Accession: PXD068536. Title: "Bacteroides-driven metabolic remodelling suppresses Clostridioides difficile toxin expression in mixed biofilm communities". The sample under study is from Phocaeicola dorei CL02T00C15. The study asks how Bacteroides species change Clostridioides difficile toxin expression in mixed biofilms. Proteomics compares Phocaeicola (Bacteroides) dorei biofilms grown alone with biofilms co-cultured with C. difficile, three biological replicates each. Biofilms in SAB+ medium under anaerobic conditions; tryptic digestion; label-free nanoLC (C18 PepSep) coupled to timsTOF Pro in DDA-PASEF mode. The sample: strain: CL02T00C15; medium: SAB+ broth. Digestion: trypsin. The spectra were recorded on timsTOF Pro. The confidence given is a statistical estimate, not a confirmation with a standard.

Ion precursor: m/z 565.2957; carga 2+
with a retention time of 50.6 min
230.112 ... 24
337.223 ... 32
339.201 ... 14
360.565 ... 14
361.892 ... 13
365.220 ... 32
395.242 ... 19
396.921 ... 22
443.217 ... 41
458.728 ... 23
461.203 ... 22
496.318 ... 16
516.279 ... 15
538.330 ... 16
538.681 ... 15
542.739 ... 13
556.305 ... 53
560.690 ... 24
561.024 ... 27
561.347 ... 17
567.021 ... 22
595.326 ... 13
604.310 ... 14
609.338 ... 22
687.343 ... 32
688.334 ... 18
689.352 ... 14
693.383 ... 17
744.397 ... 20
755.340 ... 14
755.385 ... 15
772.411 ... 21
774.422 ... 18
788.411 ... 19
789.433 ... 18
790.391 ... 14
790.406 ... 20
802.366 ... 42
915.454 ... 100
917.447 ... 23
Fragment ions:
443.217,y3
556.305,y4
687.343,y5
802.366,y6
915.454,y7
Match: TLLDMIMHR
Estimated probability: 99%
Error: -1.3 ppm
Matched intensity: 29%
Backbone bonds with an ion: 5 of 8
Neutral mass: 1128.577 Da
Order not shown by the fragments: T1-L2, M7-R9